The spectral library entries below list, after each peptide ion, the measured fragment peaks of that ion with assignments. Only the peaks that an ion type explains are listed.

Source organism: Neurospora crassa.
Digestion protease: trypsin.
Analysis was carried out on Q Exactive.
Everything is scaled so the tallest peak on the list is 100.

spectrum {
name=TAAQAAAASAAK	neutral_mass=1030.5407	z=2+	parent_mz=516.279
101.0720 (30.5) imm. Q
129.1030 (100.0) y1-H2O
130.0870 (8.2) y1-NH3
145.0970 (67.2) a2
147.1130 (34.5) y1
155.0820 (7.7) b2-H2O
173.0930 (78.4) b2
200.1390 (6.9) y2-H2O
218.1500 (23.0) y2
226.1190 (15.8) b3-H2O
244.1310 (15.8) b3
271.1400 (6.8) int AAQ
289.1880 (17.6) y3
354.1790 (15.1) b4-H2O
372.1910 (15.6) b4
385.7110 (7.8) y9-H2O²⁺
425.2160 (6.3) b5-H2O
447.2570 (16.2) y5
518.2930 (13.7) y6
589.3280 (19.5) y7
660.3680 (46.8) y8
771.4020 (6.7) y9-NH3
788.4170 (6.8) y9
859.4520 (16.5) y10
}
Chance of being right: 99%

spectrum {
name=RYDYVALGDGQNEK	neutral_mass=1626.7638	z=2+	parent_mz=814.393
101.0720 (14.9) imm. Q
112.0880 (5.9) imm. R-NH3
129.1030 (100.0) y1-H2O
130.0870 (33.2) y1-NH3
147.1130 (45.3) y1
185.1290 (7.3) int AL
186.0870 (7.5) int GQ
226.0840 (8.2) int NE-H2O
244.0940 (6.2) int NE
258.1460 (38.3) y2-H2O
276.1550 (20.7) y2
320.1710 (6.2) b2
343.1630 (8.0) int LGDG
373.1750 (11.6) y3-NH3
390.1980 (27.7) y3
418.1730 (7.4) b3-NH3
435.1990 (68.4) b3
575.2800 (47.5) y5
581.2420 (9.4) b4-NH3
598.2650 (32.4) b4
669.3330 (23.1) a5
697.3390 (40.2) b5
747.3260 (17.9) y7
805.8780 (7.3) precursor-NH3²⁺
860.4010 (8.1) y8
881.4520 (60.4) b7
931.4430 (7.4) y9
938.4600 (9.0) b8
1053.5031 (55.8) b9
1110.5140 (22.6) b10
1238.5590 (21.2) b11
1481.6720 (6.4) b13
}
Chance of being right: 99%

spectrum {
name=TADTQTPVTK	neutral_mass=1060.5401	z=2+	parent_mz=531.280
101.0710 (20.8) imm. Q
129.1030 (38.3) y1-H2O
130.0870 (9.2) y1-NH3
145.0980 (100.0) a2
147.1130 (14.4) y1
155.0820 (2.9) b2-H2O
169.1340 (5.8) int PV-CO
173.0930 (38.6) b2
189.0880 (3.3) int DT-CO
197.1290 (5.9) int PV
199.0720 (7.3) int DT-H2O
212.1030 (9.9) int TQ-H2O
217.0820 (10.7) int DT
230.1140 (9.1) int TQ
230.1500 (6.0) y2-H2O
248.1610 (26.6) y2
270.1090 (3.4) b3-H2O
288.1210 (10.5) b3
298.1780 (12.1) int TPV
389.1690 (2.2) b4
426.2710 (3.5) y4-H2O
444.2840 (55.0) y4
446.1860 (2.5) int DTQT
527.3190 (7.0) y5-H2O
545.3320 (18.3) y5
656.3610 (6.6) y6-NH3
673.3870 (5.2) y6
774.4340 (9.7) y7
871.4470 (8.0) y8-H2O
872.4380 (3.3) y8-NH3
889.4650 (21.2) y8
960.4980 (2.6) y9
}
Chance of being right: 99%

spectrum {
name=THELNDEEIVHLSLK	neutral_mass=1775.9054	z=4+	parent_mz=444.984
102.0560 (37.6) imm. E
110.0720 (74.3) imm. H
129.1030 (100.0) y1-H2O
130.0870 (44.3) y1-NH3
147.1130 (60.6) y1
239.1140 (61.4) b2
299.1900 (25.2) y5²⁺
347.2300 (20.8) y3
348.7240 (16.9) y6²⁺
368.1570 (62.2) b3
460.3140 (22.7) y4
460.7850 (13.6) y8-H2O²⁺
481.2440 (19.7) b4
597.3700 (35.6) y5
696.4420 (17.3) y6
}
Chance of being right: 99%

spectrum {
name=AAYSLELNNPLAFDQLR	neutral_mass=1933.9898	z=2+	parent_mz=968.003
101.0720 (10.2) imm. Q
115.0870 (10.8) a2
120.0810 (22.5) imm. F
136.0760 (79.9) imm. Y
143.0820 (10.0) b2
173.1300 (18.0) int SL-CO
175.1200 (33.0) y1
183.1500 (7.9) int PL-CO
201.1240 (14.8) int SL
211.1440 (13.7) int PL
212.1030 (6.3) int NP
215.1400 (7.7) int LE-CO
228.1350 (7.1) int LN
233.0930 (14.9) int YS-H2O
243.1340 (14.6) int LE
244.0940 (7.9) int DQ
251.1030 (12.2) int YS
282.1810 (9.7) int PLA
288.2040 (9.0) y2
304.1290 (8.0) int AYS-H2O
306.1460 (12.2) b3
312.1570 (8.1) int SLE-H2O
322.1400 (6.7) int AYS
325.1870 (23.3) int NPL
330.1670 (12.4) int SLE
365.1840 (6.0) a4
375.1680 (20.7) b4-H2O
393.1770 (11.4) b4
416.2630 (49.2) y3
488.2530 (7.6) b5-H2O
531.2910 (22.5) y4
617.2890 (6.9) b6-H2O
678.3590 (30.5) y5
749.3980 (35.2) y6
942.5020 (8.1) y8-NH3
959.5350 (100.0) y8
1073.5750 (33.0) y9
1170.5880 (4.3) y10-NH3
1187.6260 (48.1) y10
1300.7000 (27.8) y11
1429.7540 (15.1) y12
}
Chance of being right: 99%

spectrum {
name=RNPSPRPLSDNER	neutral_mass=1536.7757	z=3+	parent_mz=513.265
102.0550 (25.4) imm. E
112.0870 (31.0) imm. R-NH3
157.1080 (17.1) y1-H2O
158.0920 (18.1) y1-NH3
175.1200 (98.5) y1
212.1020 (18.0) int NP
254.1240 (20.8) b2-NH3
271.1520 (36.5) b2
354.7000 (64.1) b6²⁺
394.7090 (6.6) b7-NH3²⁺
401.1770 (9.9) y3-NH3
418.2020 (59.9) y3
427.2400 (9.2) a4
455.2380 (50.1) b4
507.5880 (27.5) precursor-NH3³⁺
533.7670 (6.7) y9-NH3²⁺
552.2840 (21.2) b5
560.7980 (82.4) b10²⁺
617.8140 (18.4) b11²⁺
620.2610 (36.7) y5
625.3120 (7.5) y11-H2O²⁺
625.8060 (6.4) y11-NH3²⁺
634.3240 (54.8) y11²⁺
666.3590 (7.8) int PRPLSD
673.3230 (7.6) b12-H2O²⁺
682.8310 (19.6) y12-NH3²⁺
691.3580 (62.7) y12²⁺
733.3440 (22.9) y6
830.4030 (100.0) y7
}
Chance of being right: 99%